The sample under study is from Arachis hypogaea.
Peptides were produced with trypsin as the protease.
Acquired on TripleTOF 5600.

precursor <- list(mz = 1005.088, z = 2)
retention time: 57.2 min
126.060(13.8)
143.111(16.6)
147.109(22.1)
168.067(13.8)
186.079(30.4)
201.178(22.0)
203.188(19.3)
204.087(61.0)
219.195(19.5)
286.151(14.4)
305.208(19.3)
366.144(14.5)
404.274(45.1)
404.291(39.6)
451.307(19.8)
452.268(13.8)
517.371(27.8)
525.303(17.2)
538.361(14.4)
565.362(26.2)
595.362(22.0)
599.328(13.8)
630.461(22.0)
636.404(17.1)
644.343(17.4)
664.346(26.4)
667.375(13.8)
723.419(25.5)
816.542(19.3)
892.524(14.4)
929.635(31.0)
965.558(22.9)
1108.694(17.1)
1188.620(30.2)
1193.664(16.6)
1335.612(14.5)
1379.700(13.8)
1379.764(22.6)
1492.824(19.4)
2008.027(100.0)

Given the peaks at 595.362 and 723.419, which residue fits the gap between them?
The gap amounts to 128.057; the matching residue is glutamine (Q) at residue mass 128.059.

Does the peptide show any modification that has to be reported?
Yes, it bears an iTRAQ 8-plex tag on the N-terminus and an iTRAQ 8-plex tag on K13.

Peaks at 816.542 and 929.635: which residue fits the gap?
The step is 113.093; leucine or isoleucine (L/I) has residue mass 113.084 and matches it.

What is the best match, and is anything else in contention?
1) (itraq8)-VLLSVLDELQGSK(itraq8) | 99%

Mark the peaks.
404.274 -> b1, 929.635 -> b6, 517.371 -> b2, 723.419 -> y4, 965.558 -> y6, 1379.764 -> y10, 630.461 -> b3, 595.362 -> y3, 1492.824 -> y11, 816.542 -> b5, 1193.664 -> y8

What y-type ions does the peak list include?
y3, y4, y6, y8, y10 and y11.

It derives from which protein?
Formate--tetrahydrofolate ligase (Ahy_A09g041768, A0A445BDW2), residues 55 to 67; it is shared, with other genes numbering 1.

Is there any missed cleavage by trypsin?
No missed sites.